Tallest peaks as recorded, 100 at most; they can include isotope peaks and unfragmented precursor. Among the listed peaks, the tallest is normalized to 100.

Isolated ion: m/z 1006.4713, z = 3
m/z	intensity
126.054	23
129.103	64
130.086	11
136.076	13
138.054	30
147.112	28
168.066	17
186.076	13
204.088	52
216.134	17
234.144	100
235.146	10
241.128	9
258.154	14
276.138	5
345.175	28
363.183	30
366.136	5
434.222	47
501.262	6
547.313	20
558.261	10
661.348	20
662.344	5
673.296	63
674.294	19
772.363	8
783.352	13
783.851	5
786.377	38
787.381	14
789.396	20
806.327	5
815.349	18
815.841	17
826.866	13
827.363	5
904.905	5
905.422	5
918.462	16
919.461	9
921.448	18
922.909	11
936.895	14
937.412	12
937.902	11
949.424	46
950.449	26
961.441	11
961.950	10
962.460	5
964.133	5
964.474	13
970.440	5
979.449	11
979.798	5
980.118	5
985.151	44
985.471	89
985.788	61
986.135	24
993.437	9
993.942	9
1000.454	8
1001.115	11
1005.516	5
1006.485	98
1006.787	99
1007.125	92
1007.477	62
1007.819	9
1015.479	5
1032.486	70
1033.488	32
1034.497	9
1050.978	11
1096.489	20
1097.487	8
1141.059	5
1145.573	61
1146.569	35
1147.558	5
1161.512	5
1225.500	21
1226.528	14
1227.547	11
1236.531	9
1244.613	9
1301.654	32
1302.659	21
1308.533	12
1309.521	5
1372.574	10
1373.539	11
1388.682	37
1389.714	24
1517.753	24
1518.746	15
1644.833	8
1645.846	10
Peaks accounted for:
147.112	y1 +K
234.144	y2 +S
363.183	y3 +E
434.222	y4 +A
547.313	y5 +L
661.348	y6 +N
789.396	y7 +Q
918.462	y8 +E
1032.486	y9 +N
1145.573	y10 +I
1301.654	y12 +GV
1388.682	y13 +S
1517.753	y14 +E
1645.846	y15 +K
961.441	y17++ +EM[Oxidation]
258.154	b2 +TR
558.261	b5 +EGN
673.296	b6 +D
786.377	b7 +L
949.424	b8 +Y
1096.489	b9 +M[Oxidation]
1225.500	b10 +E
1372.574	b11 +M[Oxidation]
815.349	b13++ +KE
936.895	b16++ +SGV
993.437	b17++ +I
129.103	y1-H2O
130.086	y1-NH3
216.134	y2-H2O
345.175	y3-H2O
1015.479	y9-NH3
241.128	b2-NH3
1161.512	b10-CH4SO
806.327	b13-H2O++
1227.547	b21-NH3++
1000.454	p-H2O+++
276.138	M[Oxidation]K internal
136.076	imm. Y
235.146	y2 isotope
674.294	b6 isotope
787.381	b7 isotope
919.461	y8 isotope
961.950	y17++ isotope
962.460	y17++ 2nd isotope
993.942	b17++ isotope
1033.488	y9 isotope
1034.497	y9 2nd isotope
1097.487	b9 isotope
1146.569	y10 isotope
1302.659	y12 isotope
1518.746	y14 isotope
Hits:
- TREGNDLYM[Oxidation]EM[Oxidation]KESGVINEQNLAESK, possible
- TREGNDLYM[Oxidation]EM[Oxidation]KESGVINEQNIAESK, possible
Mass alone cannot separate the I and L versions.
Precursor neutral mass: 3016.392 Da

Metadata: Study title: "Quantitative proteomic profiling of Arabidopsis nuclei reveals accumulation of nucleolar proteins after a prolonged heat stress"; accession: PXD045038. In terms of species, the sample is from Arabidopsis thaliana. Recorded for this sample: strain: Col-0; material: seedling nuclei; time: 15-day-old seedlings; medium: MS medium with 1% sucrose; extract: nuclear protein extract. Protease for the digest: trypsin. Measured on Q Exactive Plus.